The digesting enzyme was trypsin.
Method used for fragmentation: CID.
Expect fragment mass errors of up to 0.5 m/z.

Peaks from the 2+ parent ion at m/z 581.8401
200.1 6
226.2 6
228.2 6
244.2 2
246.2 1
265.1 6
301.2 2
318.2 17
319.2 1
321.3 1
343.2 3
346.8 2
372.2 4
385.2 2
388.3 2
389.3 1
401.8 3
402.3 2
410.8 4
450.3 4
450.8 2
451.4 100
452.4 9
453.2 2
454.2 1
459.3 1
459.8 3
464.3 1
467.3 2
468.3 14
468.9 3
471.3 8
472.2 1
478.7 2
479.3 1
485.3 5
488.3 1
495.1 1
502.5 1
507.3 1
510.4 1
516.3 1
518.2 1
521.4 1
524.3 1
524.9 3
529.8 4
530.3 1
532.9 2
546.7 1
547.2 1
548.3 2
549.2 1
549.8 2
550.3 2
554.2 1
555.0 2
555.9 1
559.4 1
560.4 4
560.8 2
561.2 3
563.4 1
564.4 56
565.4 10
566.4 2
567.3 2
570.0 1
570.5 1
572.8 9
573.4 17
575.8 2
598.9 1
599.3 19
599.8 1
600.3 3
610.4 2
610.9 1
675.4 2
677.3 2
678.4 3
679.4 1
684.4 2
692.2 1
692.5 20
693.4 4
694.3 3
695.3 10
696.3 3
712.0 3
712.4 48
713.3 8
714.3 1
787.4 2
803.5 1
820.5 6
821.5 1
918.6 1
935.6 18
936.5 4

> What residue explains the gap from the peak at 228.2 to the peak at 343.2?
The step is 115.0; aspartate (D) has residue mass 115.0 and matches it.

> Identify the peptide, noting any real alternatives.
NIDQQIK[TMTpro], 99%

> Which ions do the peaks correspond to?
200.1 -> a2, 228.2 -> b2, 343.2 -> b3, 410.8 -> y4^2, 451.4 -> y1, 452.4 -> y1+i, 468.3 -> y5^2, 471.3 -> b4, 472.2 -> b4+i, 524.9 -> y6^2, 564.4 -> y2, 565.4 -> y2+i, 572.8 -> prec-H2O^2, 599.3 -> b5, 675.4 -> y3-NH3, 684.4 -> a6, 692.5 -> y3, 693.4 -> y3+i, 695.3 -> b6-NH3, 696.3 -> b6-NH3+i, 712.4 -> b6, 713.3 -> b6+i, 820.5 -> y4, 821.5 -> y4+i, 935.6 -> y5, 936.5 -> y5+i